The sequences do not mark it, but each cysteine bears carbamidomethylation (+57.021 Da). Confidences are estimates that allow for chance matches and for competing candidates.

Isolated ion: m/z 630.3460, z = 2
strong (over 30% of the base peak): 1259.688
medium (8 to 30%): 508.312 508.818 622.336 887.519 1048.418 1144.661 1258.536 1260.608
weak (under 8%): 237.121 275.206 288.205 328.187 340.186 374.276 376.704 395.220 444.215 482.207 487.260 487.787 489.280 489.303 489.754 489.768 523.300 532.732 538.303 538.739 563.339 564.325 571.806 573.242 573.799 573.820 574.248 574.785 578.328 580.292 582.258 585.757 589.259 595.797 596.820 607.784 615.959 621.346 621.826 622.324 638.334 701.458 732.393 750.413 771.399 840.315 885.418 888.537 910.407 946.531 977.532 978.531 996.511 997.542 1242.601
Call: DEKGQ(+0.98)VLDVKK, 98%
Modifications: deamidation on Q5; Mass error: +0.4 ppm; Share of listed intensity explained: 53%; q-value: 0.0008; Order not shown by the fragments: G4-Q5, V6-L7
Fragment annotation:
275.206  y2
374.276  y3
489.303  y4
508.312  y9++
508.818  y9++ isotope
564.325  y10-NH3++
621.346  p-H2O++
621.826  p-NH3++
622.324  p-NH3++ isotope
701.458  y6
771.399  b7
887.519  y8
1144.661  y10
1259.688  p

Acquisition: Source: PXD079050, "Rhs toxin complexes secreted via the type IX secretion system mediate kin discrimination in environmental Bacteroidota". The sample was sourced from Chryseobacterium nematophagum. Recorded for this sample: material: culture supernatant (secreted proteins); genotype: wild type; time: overnight culture; extract: TCA precipitation. Cleaved with trypsin. The instrument used was timsTOF HT.